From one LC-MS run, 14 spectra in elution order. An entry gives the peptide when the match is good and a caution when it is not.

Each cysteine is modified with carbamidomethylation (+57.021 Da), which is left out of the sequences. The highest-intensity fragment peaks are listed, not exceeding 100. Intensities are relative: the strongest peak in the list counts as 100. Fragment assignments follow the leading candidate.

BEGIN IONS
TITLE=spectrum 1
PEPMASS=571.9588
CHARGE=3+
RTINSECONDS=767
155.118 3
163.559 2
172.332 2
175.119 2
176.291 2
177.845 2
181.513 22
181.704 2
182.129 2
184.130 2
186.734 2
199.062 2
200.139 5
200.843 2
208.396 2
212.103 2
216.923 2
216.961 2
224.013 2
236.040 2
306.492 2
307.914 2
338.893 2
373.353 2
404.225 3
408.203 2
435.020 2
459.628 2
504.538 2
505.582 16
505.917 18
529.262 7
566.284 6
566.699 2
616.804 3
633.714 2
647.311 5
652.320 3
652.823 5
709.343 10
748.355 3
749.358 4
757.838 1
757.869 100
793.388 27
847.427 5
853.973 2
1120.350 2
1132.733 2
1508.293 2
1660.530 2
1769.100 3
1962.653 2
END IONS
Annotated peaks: 175.119 y1, 404.225 y3, 647.311 y6, 748.355 y7, 847.427 y8, 616.804 y12++, 652.320 y13++, 709.343 y14++, 757.869 y15++, 505.582 y15+++, 793.388 y16++, 529.262 y16+++, 200.139 b2, 749.358 y15-NH3++, 182.129 b2-H2O, 566.284 precursor-NH3+++, 212.103 PN internal, 505.917 y15+++ isotope
Match: KAPNAGRGDVTGGETQR, very high, 99%
Precursor error: -0.5 ppm

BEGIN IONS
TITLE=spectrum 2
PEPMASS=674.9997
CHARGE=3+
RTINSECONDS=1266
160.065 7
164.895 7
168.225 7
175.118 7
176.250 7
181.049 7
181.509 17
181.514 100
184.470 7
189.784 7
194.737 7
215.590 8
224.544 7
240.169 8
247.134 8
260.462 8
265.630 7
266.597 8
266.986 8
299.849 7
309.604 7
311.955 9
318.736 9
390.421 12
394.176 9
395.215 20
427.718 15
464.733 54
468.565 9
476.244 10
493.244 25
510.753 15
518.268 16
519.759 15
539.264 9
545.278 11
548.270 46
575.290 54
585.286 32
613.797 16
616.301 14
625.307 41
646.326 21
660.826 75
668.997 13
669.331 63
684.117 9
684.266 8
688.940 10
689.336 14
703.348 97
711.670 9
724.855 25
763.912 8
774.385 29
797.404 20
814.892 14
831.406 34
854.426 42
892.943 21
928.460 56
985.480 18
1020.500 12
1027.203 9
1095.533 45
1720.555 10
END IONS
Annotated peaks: 175.118 y1, 518.268 y6, 575.290 y7, 646.326 y8, 703.348 y9, 774.385 y10, 831.406 y11, 928.460 y12, 464.733 y12++, 985.480 y13, 493.244 y13++, 585.286 y15++, 613.797 y16++, 814.892 y20++, 892.943 y21++, 395.215 b3, 797.404 b7, 854.426 b8, 427.718 b8++, 476.244 b9++, 519.759 b10++, 1095.533 b11, 548.270 b11++, 625.307 b13++, 660.826 b14++, 689.336 b15++, 724.855 b16++, 1020.500 b10-H2O, 510.753 b10-H2O++, 539.264 b11-H2O++, 616.301 b13-H2O++, 668.997 precursor-H2O+++, 669.331 precursor-NH3+++
Match: THRPFSAGPSGPGAGAGGAGGTR, very high, 99%
Precursor error: -0.4 ppm

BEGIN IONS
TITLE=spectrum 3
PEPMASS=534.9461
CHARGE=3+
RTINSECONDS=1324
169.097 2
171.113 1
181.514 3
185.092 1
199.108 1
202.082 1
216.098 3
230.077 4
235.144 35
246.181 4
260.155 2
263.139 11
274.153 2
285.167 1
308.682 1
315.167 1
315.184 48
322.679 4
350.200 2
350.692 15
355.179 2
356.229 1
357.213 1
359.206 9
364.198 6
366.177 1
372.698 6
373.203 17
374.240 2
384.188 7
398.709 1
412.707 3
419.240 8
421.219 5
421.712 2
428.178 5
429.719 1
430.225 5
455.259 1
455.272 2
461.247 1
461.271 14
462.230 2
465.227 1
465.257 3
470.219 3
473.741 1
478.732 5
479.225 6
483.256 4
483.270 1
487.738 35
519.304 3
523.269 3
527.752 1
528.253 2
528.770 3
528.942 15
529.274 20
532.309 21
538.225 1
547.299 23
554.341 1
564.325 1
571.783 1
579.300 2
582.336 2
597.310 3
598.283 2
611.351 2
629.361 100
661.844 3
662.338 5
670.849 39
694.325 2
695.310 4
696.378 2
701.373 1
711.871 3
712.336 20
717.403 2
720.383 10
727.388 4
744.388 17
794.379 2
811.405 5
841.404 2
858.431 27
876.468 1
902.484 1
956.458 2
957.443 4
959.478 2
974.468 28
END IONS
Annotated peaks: 246.181 y2, 374.240 y3, 461.271 y4, 532.309 y5, 629.361 y6, 315.184 y6++, 744.388 y7, 372.698 y7++, 858.431 y8, 429.719 y8++, 959.478 y9, 528.770 y10++, 670.849 y12++, 720.383 y13++, 263.139 b2, 419.240 b3, 547.299 b4, 274.153 b4++, 322.679 b5++, 373.203 b6++, 430.225 b7++, 974.468 b8, 487.738 b8++, 571.783 b10++, 356.229 y3-H2O, 357.213 y3-NH3, 611.351 y6-H2O, 841.404 y8-NH3, 661.844 y12-H2O++, 662.338 y12-NH3++, 711.871 y13-NH3++, 727.388 b6-H2O, 364.198 b6-H2O++, 421.219 b7-H2O++, 421.712 b7-NH3++, 956.458 b8-H2O, 957.443 b8-NH3, 478.732 b8-H2O++, 479.225 b8-NH3++, 527.752 b9-NH3++, 235.144 a2, 519.304 a4, 528.942 precursor-H2O+++, 529.274 precursor-NH3+++, 169.097 PA internal, 171.113 PT-CO internal, 199.108 PT internal, 202.082 ND-CO internal, 216.098 TN internal, 230.077 ND internal, 285.167 RQ internal, 315.167 SQV internal, 384.188 PASQ internal, 428.178 PTND internal, 483.256 PASQV internal, 483.270 RQPT internal, 528.253 b9-NH3++ isotope
Match: YVRQPTNDPASQVK, very high, 99%
Precursor error: +0.2 ppm

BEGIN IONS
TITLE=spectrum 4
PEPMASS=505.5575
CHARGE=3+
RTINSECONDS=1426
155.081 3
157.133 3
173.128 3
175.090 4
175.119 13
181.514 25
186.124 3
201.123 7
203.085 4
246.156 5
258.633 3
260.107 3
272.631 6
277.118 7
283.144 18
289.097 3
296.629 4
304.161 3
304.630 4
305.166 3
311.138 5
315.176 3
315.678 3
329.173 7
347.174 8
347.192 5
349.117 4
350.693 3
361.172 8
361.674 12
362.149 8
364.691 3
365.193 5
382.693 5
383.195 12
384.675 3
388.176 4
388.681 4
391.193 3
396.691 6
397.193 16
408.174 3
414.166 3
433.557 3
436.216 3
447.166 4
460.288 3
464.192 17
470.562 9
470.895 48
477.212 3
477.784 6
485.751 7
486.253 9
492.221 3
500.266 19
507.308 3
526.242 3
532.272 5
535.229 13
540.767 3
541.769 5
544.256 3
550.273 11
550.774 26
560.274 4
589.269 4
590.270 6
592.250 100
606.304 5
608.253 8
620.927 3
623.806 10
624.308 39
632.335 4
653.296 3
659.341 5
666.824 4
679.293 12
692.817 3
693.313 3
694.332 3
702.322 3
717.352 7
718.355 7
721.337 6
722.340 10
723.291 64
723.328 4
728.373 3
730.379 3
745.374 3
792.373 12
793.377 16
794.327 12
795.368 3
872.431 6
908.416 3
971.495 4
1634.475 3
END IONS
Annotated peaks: 175.119 y1, 304.161 y2, 464.192 y3, 535.229 y4, 592.250 y5, 296.629 y5++, 723.291 y6, 362.149 y6++, 794.327 y7, 477.212 b4, 608.253 b5, 304.630 b5++, 721.337 b6, 361.172 b6++, 792.373 b7, 396.691 b7++, 526.242 b10++, 447.166 y3-NH3, 544.256 b5-CH4SO, 728.373 b7-CH4SO, 388.176 b7-NH3++, 260.107 AMG internal, 289.097 GAC internal
Match: M(ox)KNSMLAMGACER, moderate, 80% / MKNSM(ox)LAMGACER, very low, 20%
The site of the modification is ambiguous.

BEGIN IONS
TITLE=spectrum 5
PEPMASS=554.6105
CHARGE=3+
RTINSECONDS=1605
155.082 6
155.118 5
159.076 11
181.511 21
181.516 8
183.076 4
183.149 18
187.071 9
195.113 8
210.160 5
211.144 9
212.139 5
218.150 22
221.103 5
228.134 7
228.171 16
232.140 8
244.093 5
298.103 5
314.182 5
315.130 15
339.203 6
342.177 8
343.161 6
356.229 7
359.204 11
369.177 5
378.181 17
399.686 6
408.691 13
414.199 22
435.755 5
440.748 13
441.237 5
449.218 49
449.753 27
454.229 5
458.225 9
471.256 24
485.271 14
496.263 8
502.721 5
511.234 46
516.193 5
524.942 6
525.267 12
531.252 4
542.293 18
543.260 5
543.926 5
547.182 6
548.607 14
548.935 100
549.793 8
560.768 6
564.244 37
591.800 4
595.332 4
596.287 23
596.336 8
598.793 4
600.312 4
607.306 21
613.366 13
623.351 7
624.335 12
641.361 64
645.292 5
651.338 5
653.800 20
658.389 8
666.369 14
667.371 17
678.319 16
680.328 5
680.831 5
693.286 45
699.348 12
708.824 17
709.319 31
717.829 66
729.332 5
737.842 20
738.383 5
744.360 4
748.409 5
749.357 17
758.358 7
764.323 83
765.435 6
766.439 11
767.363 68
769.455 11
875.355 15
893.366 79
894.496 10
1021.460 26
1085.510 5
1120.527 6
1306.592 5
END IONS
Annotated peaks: 218.150 y2, 378.181 y3, 449.218 y4, 564.244 y5, 693.286 y6, 764.323 y7, 893.366 y8, 1021.460 y9, 511.234 y9++, 1120.527 y10, 560.768 y10++, 596.287 y11++, 1306.592 y12, 653.800 y12++, 717.829 y13++, 767.363 y14++, 228.171 b2, 356.229 b3, 471.256 b4, 542.293 b5, 641.361 b6, 769.455 b7, 449.753 b8++, 485.271 b9++, 549.793 b10++, 607.306 b11++, 758.358 b14++, 875.355 y8-H2O, 502.721 y9-NH3++, 645.292 y12-NH3++, 708.824 y13-H2O++, 709.319 y13-NH3++, 210.160 b2-H2O, 211.144 b2-NH3, 339.203 b3-NH3, 454.229 b4-NH3, 525.267 b5-NH3, 623.351 b6-H2O, 624.335 b6-NH3, 440.748 b8-H2O++, 441.237 b8-NH3++, 598.793 b11-NH3++, 749.357 b14-H2O++, 613.366 a6, 548.607 precursor-H2O+++, 548.935 precursor-NH3+++, 159.076 DA-CO internal, 187.071 DA internal, 228.134 VQ internal, 244.093 QD internal, 315.130 QDA internal, 343.161 VQD internal, 414.199 VQDA internal, 458.225 KEAE internal
Match: KVQDAVKEAEDACAK, very high, 99%
Precursor error: +0.4 ppm

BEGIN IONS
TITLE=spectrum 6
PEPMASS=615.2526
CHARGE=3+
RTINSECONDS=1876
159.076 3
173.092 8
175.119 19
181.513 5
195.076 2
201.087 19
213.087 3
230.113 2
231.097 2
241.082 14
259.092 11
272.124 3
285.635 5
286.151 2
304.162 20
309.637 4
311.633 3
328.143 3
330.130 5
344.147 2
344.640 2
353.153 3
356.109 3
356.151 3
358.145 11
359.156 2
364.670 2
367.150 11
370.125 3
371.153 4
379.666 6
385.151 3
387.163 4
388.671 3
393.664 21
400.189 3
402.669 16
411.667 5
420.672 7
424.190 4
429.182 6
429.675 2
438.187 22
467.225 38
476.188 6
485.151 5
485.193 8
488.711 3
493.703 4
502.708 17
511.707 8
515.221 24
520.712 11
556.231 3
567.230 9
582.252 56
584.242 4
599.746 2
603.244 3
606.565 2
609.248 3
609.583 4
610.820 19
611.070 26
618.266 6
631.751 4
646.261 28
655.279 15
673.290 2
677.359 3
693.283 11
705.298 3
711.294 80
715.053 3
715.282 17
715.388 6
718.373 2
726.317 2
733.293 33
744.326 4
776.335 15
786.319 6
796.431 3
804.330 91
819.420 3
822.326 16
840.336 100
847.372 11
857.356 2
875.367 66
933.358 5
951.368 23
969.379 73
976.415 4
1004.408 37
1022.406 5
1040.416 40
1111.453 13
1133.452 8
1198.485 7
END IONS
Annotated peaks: 175.119 y1, 304.162 y2, 467.225 y3, 582.252 y4, 711.294 y5, 356.151 y5++, 840.336 y6, 420.672 y6++, 969.379 y7, 485.193 y7++, 1040.416 y8, 520.712 y8++, 1111.453 y9, 556.231 y9++, 1198.485 y10, 599.746 y10++, 387.163 b3, 515.221 b4, 646.261 b5, 733.293 b6, 367.150 b6++, 804.330 b7, 402.669 b7++, 875.367 b8, 438.187 b8++, 1004.408 b9, 502.708 b9++, 1133.452 b10, 567.230 b10++, 631.751 b11++, 286.151 y2-H2O, 693.283 y5-H2O, 822.326 y6-H2O, 411.667 y6-H2O++, 951.368 y7-H2O, 476.188 y7-H2O++, 1022.406 y8-H2O, 511.707 y8-H2O++, 715.282 b6-H2O, 358.145 b6-H2O++, 786.319 b7-H2O, 393.664 b7-H2O++, 857.356 b8-H2O, 429.182 b8-H2O++, 429.675 b8-NH3++, 493.703 b9-H2O++, 618.266 a5, 705.298 a6, 776.335 a7, 847.372 a8, 976.415 a9, 609.248 precursor-H2O+++, 159.076 SA internal, 173.092 AE-CO internal, 201.087 AE internal, 230.113 SAA internal, 231.097 EE-CO internal, 241.082 EE-H2O internal, 259.092 EE internal, 272.124 AAE internal, 330.130 AEE internal, 359.156 SAAE internal, 609.583 precursor-H2O+++ isotope
Match: DRDQMSAAEEEDYER, very high, 99%
Precursor error: +1.8 ppm

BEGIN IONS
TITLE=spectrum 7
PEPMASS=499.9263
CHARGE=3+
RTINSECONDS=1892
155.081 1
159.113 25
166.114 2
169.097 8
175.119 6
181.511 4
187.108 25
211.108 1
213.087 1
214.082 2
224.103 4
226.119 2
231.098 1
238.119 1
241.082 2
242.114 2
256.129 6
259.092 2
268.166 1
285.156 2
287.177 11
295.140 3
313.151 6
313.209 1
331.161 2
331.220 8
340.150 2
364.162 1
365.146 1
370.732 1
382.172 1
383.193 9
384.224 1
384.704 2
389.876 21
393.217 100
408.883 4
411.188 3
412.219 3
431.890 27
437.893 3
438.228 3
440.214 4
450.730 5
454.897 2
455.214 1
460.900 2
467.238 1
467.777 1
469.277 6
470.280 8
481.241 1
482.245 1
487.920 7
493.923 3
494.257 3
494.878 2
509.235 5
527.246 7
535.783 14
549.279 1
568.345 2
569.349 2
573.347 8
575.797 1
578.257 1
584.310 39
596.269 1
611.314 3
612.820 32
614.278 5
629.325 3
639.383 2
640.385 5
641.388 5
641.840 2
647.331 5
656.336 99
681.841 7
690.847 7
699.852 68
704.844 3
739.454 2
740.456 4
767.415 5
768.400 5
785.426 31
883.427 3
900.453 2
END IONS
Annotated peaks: 175.119 y1, 331.220 y2, 166.114 y2++, 573.347 y4, 287.177 y4++, 785.426 y6, 393.217 y6++, 900.453 y7, 450.730 y7++, 535.783 y9++, 584.310 y10++, 612.820 y11++, 408.883 y11+++, 656.336 y12++, 437.893 y12+++, 699.852 y13++, 187.108 b2, 331.161 b4, 313.209 y2-H2O, 767.415 y6-H2O, 768.400 y6-NH3, 384.704 y6-NH3++, 883.427 y7-NH3, 575.797 y10-NH3++, 647.331 y12-H2O++, 690.847 y13-H2O++, 169.097 b2-H2O, 256.129 b3-H2O, 313.151 b4-H2O, 481.241 b6-H2O, 159.113 a2, 493.923 precursor-H2O+++, 155.081 GP internal, 213.087 DP internal, 224.103 SGP-H2O internal, 226.119 GPA internal, 242.114 SGP internal, 268.166 PAV internal, 383.193 PAVD internal, 455.214 PDLE internal, 611.314 PDLER internal, 438.228 y12+++ isotope, 494.257 precursor-H2O+++ isotope
Match: VSSGPAVDPDLERR, very high, 99%
Precursor error: -0.8 ppm

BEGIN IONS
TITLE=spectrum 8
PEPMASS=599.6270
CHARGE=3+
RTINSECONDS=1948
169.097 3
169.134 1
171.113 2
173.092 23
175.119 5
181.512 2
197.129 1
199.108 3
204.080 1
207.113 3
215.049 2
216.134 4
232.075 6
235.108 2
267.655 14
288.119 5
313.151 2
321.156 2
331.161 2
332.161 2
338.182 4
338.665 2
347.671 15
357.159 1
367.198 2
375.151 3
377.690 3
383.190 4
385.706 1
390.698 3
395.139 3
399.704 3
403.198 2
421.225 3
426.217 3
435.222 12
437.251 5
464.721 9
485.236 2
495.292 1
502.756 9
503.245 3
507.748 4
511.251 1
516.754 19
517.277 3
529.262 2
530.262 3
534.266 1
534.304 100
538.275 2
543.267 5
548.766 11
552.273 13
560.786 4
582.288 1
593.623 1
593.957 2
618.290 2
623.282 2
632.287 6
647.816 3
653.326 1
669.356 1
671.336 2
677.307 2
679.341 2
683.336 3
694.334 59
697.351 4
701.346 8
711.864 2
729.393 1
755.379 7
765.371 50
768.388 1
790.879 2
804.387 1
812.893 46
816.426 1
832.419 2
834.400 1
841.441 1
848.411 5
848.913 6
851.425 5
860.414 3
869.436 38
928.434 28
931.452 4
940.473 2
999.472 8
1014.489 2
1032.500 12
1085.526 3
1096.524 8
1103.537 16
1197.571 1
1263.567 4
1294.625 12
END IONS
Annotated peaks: 175.119 y1, 338.182 y2, 437.251 y3, 534.304 y4, 267.655 y4++, 694.334 y5, 347.671 y5++, 765.371 y6, 383.190 y6++, 928.434 y7, 464.721 y7++, 999.472 y8, 1096.524 y9, 548.766 y9++, 1197.571 y10, 1294.625 y11, 647.816 y11++, 711.864 y12++, 755.379 y13++, 812.893 y14++, 848.411 y15++, 173.092 b2, 288.119 b3, 375.151 b4, 503.245 b5, 701.346 b7, 399.704 b8++, 869.436 b9, 435.222 b9++, 1032.500 b10, 516.754 b10++, 1103.537 b11, 552.273 b11++, 1263.567 b12, 632.287 b12++, 321.156 y2-NH3, 517.277 y4-NH3, 677.307 y5-NH3, 804.387 y14-NH3++, 485.236 b5-H2O, 582.288 b6-H2O, 683.336 b7-H2O, 390.698 b8-H2O++, 851.425 b9-H2O, 426.217 b9-H2O++, 1014.489 b10-H2O, 507.748 b10-H2O++, 1085.526 b11-H2O, 543.267 b11-H2O++, 623.282 b12-H2O++, 841.441 a9, 593.623 precursor-H2O+++, 169.097 PA internal, 169.134 PV-CO internal, 171.113 PT-CO internal, 197.129 PV internal, 199.108 PT internal, 204.080 AC-CO internal, 207.113 AY-CO internal, 216.134 SK internal, 232.075 AC internal, 235.108 AY internal, 313.151 DSK-H2O internal, 331.161 DSK internal, 332.161 PAY internal, 357.159 CPV internal, 367.198 PTPA internal, 395.139 YAC internal, 403.198 PAYA internal, 530.262 PTPAY internal, 593.957 precursor-H2O+++ isotope, 848.913 y15++ isotope
Match: TADSKPTPAYACPVYR, very high, 99%
Precursor error: +1.6 ppm

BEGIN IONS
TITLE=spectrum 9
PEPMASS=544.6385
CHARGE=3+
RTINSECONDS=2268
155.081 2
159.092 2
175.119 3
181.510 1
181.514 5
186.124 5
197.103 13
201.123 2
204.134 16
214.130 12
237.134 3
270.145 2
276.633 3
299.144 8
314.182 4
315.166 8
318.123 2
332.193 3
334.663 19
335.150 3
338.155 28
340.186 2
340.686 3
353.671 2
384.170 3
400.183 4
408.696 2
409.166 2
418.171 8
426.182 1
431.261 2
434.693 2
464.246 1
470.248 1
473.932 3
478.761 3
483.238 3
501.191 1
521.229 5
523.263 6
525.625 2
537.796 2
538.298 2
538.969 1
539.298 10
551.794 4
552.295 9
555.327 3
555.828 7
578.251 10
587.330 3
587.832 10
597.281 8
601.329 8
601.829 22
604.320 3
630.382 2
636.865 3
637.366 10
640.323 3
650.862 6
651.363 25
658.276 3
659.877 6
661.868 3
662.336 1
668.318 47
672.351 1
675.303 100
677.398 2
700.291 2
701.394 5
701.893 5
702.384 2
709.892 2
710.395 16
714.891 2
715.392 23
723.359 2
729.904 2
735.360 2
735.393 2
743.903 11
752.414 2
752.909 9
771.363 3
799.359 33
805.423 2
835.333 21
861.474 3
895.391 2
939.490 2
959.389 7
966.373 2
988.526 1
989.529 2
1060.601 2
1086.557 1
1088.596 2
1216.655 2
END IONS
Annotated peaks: 204.134 y2, 332.193 y3, 431.261 y4, 677.398 y6, 555.327 y9++, 709.892 y12++, 214.130 b2, 523.263 b5, 340.186 b6++, 551.794 b9++, 601.329 b10++, 650.862 b11++, 714.891 b12++, 186.124 y2-H2O, 314.182 y3-H2O, 315.166 y3-NH3, 197.103 b2-NH3, 662.336 b6-NH3
Match: GRPPDRLYFVVQGK, high, 90%
Precursor error: -0.4 ppm

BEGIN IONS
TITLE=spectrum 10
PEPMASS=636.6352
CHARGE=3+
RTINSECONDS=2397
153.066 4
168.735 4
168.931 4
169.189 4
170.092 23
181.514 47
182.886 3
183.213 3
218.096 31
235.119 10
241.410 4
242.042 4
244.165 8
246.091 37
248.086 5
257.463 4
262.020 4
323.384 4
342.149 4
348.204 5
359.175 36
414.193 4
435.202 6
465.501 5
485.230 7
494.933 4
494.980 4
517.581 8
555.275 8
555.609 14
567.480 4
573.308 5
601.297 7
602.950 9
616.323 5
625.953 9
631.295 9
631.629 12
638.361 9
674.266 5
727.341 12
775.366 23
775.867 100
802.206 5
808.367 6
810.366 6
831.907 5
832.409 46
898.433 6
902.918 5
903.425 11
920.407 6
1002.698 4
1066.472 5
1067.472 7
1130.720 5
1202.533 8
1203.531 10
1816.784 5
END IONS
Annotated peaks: 435.202 y3, 808.367 y6, 1202.533 y9, 775.366 y12++, 831.907 y13++, 246.091 b2, 359.175 b3, 342.149 b3-NH3, 218.096 a2, 348.204 LPH internal, 1203.531 y9 isotope
Match: NMLPHLHEQLEMCQK, high, 90%
Precursor error: -0.7 ppm

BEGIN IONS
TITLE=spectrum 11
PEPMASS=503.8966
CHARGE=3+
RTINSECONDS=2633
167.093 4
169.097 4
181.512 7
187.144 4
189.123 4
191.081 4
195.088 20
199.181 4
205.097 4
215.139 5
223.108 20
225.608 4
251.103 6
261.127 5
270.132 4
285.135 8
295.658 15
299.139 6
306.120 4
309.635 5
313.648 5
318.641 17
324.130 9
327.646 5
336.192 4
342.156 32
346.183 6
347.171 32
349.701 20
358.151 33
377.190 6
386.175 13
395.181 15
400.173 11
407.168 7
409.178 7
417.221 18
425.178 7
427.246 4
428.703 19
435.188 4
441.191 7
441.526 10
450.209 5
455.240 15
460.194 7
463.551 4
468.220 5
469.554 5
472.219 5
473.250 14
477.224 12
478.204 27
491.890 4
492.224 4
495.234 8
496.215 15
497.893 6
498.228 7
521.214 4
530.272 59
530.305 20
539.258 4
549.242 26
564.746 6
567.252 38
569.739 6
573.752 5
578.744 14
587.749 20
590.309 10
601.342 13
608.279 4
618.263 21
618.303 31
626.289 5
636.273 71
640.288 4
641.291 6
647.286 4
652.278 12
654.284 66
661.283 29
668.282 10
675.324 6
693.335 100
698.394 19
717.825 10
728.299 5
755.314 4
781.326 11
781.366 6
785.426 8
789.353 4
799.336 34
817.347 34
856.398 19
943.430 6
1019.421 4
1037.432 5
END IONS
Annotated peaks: 189.123 y2, 336.192 y3, 473.250 y4, 530.272 y5, 693.335 y6, 347.171 y6++, 856.398 y7, 428.703 y7++, 943.430 y8, 472.219 y8++, 324.130 b3, 425.178 b4, 496.215 b5, 567.252 b6, 654.284 b7, 327.646 b7++, 817.347 b8, 409.178 b8++, 1037.432 b10, 587.749 b11++, 661.283 b12++, 717.825 b13++, 455.240 y4-H2O, 306.120 b3-H2O, 407.168 b4-H2O, 478.204 b5-H2O, 549.242 b6-H2O, 636.273 b7-H2O, 318.641 b7-H2O++, 799.336 b8-H2O, 400.173 b8-H2O++, 1019.421 b10-H2O, 578.744 b11-H2O++, 652.278 b12-H2O++, 468.220 a5, 539.258 a6, 626.289 a7, 789.353 a8, 497.893 precursor-H2O+++, 167.093 GH-CO internal, 195.088 GH internal, 223.108 SY-CO internal, 251.103 SY internal, 285.135 HF internal, 342.156 GHF internal, 358.151 YGH internal, 521.214 YYGH internal, 498.228 precursor-H2O+++ isotope
Match: EGHTAASYYGHFLG, very high, 99%
Precursor error: -0.3 ppm

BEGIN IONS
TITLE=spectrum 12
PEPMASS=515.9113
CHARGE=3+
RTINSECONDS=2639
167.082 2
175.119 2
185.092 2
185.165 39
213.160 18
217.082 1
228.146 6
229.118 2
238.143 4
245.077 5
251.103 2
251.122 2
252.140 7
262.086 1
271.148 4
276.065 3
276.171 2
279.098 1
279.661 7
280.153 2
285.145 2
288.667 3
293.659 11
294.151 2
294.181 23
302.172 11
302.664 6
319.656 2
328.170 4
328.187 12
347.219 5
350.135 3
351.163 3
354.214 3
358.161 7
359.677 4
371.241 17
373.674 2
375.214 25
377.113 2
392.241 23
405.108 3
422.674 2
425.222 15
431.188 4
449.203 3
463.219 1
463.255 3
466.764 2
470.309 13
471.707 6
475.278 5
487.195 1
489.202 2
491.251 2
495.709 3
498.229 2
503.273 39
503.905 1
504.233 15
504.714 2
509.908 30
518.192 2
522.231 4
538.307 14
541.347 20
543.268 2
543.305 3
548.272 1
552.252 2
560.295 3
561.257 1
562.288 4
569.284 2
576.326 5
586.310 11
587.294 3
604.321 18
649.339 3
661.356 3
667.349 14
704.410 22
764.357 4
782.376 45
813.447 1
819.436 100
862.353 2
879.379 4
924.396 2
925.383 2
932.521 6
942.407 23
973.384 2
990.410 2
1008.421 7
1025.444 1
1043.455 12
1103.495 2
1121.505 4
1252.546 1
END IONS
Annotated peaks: 294.181 y2, 425.222 y3, 538.307 y4, 667.349 y5, 782.376 y6, 942.407 y7, 471.707 y7++, 1043.455 y8, 522.231 y8++, 228.146 b2, 375.214 b3, 503.273 b4, 252.140 b4++, 604.321 b5, 302.664 b5++, 764.357 b6, 879.379 b7, 1008.421 b8, 504.714 b8++, 1121.505 b9, 561.257 b9++, 1252.546 b10, 276.171 y2-H2O, 649.339 y5-H2O, 924.396 y7-H2O, 925.383 y7-NH3, 1025.444 y8-H2O, 586.310 b5-H2O, 587.294 b5-NH3, 293.659 b5-H2O++, 294.151 b5-NH3++, 373.674 b6-H2O++, 862.353 b7-NH3, 431.188 b7-H2O++, 990.410 b8-H2O, 495.709 b8-H2O++, 1103.495 b9-H2O, 552.252 b9-H2O++, 347.219 a3, 475.278 a4, 576.326 a5, 509.908 precursor-H2O+++, 217.082 DE-CO internal, 245.077 DE internal, 262.086 TC internal, 276.065 CD internal, 358.161 DEL internal, 377.113 TCD internal, 405.108 CDE internal, 489.202 DELM internal, 518.192 CDEL internal
Match: RAFQTCDELMFK, very high, 99%
Precursor error: +0.3 ppm

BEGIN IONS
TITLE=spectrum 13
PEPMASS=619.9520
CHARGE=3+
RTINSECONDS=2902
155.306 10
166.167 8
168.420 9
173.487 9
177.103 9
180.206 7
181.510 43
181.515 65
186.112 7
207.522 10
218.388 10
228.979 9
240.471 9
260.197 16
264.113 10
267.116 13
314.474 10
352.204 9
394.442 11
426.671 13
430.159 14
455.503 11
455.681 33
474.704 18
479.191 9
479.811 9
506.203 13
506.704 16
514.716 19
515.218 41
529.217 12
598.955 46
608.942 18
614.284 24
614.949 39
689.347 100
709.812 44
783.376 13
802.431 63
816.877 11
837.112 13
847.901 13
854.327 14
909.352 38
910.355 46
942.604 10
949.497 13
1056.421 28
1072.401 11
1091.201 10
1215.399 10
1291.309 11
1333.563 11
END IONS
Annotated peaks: 260.197 y2, 689.347 y6, 802.431 y7, 949.497 y8, 426.671 b7++, 909.352 b8, 1056.421 b9, 267.116 a2, 430.159 NADE internal
Match: M(ox)FDRDGNGFINADELK, high, 90%
Precursor error: -1.2 ppm

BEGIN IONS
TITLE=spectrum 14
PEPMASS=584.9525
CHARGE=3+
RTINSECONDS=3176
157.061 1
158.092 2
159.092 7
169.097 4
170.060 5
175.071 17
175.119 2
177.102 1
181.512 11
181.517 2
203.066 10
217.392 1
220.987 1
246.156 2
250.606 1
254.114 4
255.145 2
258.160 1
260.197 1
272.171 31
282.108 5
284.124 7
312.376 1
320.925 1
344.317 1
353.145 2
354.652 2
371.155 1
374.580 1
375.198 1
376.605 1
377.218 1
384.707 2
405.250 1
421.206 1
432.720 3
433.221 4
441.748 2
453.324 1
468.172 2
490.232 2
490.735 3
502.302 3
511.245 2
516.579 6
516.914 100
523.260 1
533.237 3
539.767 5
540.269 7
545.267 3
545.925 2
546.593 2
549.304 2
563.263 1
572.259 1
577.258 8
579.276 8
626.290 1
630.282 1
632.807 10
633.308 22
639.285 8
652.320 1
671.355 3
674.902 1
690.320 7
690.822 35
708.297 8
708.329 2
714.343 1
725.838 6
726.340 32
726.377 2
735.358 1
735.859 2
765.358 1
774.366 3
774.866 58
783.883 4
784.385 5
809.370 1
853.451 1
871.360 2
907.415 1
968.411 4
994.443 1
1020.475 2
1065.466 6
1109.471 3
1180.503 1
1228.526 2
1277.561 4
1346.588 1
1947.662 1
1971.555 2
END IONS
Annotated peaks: 175.119 y1, 246.156 y2, 375.198 y3, 577.258 y5, 708.297 y6, 354.652 y6++, 871.360 y7, 968.411 y8, 1065.466 y9, 533.237 y9++, 1228.526 y10, 735.358 y12++, 783.883 y13++, 441.748 b7++, 158.092 y1-NH3, 671.355 b5-NH3, 384.707 b6-NH3++, 579.276 precursor-NH3+++, 405.250 IKY internal, 502.302 PIKY internal, 159.092 imm W, 735.859 y12++ isotope, 784.385 y13++ isotope
Match: WPIKYPPYMSDEAR, very high, 99%
Precursor error: +0.9 ppm

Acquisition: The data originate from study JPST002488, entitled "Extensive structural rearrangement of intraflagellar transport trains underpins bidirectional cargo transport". Material from Chlamydomonas reinhardtii was analysed. Deciliated cilia cross-linked in situ with 1 mM DSSO, acetone precipitated, reduced, alkylated, digested with trypsin/LysC, C18 desalted, fractionated by Superdex 30 size exclusion chromatography; Orbitrap Eclipse LC-MS with FAIMS at several compensation voltages. Recorded for this sample: strain: CC-4422 (dhc1b-3, mt+); genotype: dhc1b-3 temperature-sensitive dynein-2 heavy chain mutant; material: cilia; treatment: 34 °C for 10 hours, in situ DSSO cross-linking; medium: Tris-acetate-phosphate (TAP); extract: DSSO cross-linked peptides, size exclusion chromatography fraction; fraction: SEC B12. Digested with trypsin. Spectra from Orbitrap Eclipse.